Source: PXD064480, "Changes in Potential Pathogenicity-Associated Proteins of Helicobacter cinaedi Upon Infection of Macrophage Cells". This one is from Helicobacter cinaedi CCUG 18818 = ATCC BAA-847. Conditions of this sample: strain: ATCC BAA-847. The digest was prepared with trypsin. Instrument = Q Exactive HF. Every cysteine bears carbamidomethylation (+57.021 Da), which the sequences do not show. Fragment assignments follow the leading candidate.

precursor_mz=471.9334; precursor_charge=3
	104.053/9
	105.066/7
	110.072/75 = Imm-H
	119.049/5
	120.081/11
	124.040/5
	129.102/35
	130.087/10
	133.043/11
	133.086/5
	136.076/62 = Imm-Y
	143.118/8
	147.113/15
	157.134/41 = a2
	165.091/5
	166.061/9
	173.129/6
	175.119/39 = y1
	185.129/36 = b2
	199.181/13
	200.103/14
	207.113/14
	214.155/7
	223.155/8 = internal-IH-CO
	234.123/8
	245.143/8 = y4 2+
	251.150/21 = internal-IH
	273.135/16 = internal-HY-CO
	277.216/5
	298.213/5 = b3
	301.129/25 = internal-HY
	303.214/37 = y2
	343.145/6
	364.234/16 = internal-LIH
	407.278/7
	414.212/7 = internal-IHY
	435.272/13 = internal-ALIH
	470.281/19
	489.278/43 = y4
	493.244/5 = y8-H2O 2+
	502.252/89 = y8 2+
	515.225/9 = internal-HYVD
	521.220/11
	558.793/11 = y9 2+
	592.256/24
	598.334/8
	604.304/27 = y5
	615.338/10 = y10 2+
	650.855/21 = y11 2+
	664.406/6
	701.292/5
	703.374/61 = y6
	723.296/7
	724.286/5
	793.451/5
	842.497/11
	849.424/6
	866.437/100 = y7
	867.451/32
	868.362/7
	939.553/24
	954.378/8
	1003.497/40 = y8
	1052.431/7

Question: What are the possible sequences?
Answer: IALIHYVDGEKR
Certainty: very strong, 99%
Also possible: none in contention

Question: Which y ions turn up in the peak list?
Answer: y1, y2, y4, y5, y6, y7, y8, y9, y10 and y11.

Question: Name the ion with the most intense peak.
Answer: The peak at m/z 866.437 is assigned to y7, which represents the last 7 residues (YVDGEKR), charge 1+.

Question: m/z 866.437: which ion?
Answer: mz=866.437; ion=y7; description=the last 7 residues (YVDGEKR), charge 1+